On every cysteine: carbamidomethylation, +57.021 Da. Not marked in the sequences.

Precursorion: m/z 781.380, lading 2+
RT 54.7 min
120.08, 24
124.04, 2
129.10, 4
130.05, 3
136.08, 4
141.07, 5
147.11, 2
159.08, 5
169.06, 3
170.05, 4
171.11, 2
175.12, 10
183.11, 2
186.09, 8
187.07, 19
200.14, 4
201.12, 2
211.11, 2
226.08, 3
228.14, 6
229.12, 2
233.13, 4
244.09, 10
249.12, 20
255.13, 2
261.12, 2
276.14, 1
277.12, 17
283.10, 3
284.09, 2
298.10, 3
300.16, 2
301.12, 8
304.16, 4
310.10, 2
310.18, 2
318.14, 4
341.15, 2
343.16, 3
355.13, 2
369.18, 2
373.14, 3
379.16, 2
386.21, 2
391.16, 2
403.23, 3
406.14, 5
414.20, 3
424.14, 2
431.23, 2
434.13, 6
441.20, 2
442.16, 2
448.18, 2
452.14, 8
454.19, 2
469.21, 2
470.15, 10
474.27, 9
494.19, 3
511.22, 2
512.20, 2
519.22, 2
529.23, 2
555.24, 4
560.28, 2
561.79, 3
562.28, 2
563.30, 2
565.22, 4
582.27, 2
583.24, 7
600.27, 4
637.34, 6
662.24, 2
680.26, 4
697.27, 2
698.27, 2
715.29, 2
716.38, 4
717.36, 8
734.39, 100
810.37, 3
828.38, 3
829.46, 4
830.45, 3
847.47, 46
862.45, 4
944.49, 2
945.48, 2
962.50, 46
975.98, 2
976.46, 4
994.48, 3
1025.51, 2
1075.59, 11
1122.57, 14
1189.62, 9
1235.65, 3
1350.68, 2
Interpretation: GEGENLDLPYGLER
Estimated probability: 99%
Molecular formula: C67H104N18O25 | Bonds covered: 11 of 13 | Species: Homo sapiens | Order not shown by the fragments: G1-E2, G11-L12
What each peak is: 136.08 = immonium Y; 159.08 = a2+; 169.06 = b2-H2O+; 171.11 = int(GL); 175.12 = y1+; 187.07 = b2+; 200.14 = int(NL-CO); 201.12 = int(LD-CO); 226.08 = b3-H2O+; 228.14 = int(NL); 229.12 = int(LD); 233.13 = int(PY-CO); 244.09 = b3+; 261.12 = int(PY); 283.10 = int(GEN-H2O); 300.16 = int(GLE); 301.12 = int(GEN); 304.16 = y2+; 318.14 = int(PYG); 343.16 = int(NLD); 355.13 = b4-H2O+; 373.14 = b4+; 414.20 = int(GENL); 431.23 = int(LPYG); 470.15 = b5-NH3+; 474.27 = y4+; 560.28 = int(PYGLE); 583.24 = b6-NH3+; 600.27 = b6+; 637.34 = y5+; 698.27 = b7-NH3+; 715.29 = b7+; 716.38 = y6-H2O+; 717.36 = y6-NH3+; 734.39 = y6+; 810.37 = b8-H2O+; 828.38 = b8+; 829.46 = y7-H2O+; 830.45 = y7-NH3+; 847.47 = y7+; 944.49 = y8-H2O+; 962.50 = y8+; 1075.59 = y9+; 1189.62 = y10+

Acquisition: The biological source of the sample is Homo sapiens. Precursors were fragmented using HCD.